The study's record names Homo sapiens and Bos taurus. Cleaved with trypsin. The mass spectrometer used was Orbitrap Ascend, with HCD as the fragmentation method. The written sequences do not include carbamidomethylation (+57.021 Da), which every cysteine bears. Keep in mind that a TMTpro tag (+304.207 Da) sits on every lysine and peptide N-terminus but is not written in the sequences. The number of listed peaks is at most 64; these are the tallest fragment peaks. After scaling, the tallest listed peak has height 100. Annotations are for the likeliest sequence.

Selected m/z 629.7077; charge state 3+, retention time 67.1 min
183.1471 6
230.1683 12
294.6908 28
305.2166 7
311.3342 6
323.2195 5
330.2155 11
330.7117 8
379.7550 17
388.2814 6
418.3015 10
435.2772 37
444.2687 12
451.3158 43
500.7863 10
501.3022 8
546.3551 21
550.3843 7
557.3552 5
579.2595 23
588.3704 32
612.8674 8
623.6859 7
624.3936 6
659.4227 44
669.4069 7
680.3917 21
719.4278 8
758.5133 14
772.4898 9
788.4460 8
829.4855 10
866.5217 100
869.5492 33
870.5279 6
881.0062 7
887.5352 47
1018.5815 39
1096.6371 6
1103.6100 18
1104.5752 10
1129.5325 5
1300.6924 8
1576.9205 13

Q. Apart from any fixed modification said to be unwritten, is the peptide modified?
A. No modifications to list.

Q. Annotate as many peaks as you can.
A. 294.6908 = y2^2+; 330.2155 = y3^2+; 418.3015 = b1; 435.2772 = y5^2+; 451.3158 = y1; 546.3551 = b2; 588.3704 = y2; 659.4227 = y3; 758.5133 = b4; 772.4898 = y4; 869.5492 = y5; 870.5279 = b5-NH3; 887.5352 = b5; 1018.5815 = b6

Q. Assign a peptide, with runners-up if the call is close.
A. LQIVEMPLAHK
P(correct): 99%

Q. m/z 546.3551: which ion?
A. m/z 546.3551 is due to b2, that is, the first 2 residues (LQ), charge 1+.

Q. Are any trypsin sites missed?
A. None present.

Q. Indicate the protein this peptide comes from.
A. Serpin H1 (SERPINH1, P50454, Homo sapiens), residues 253 to 263.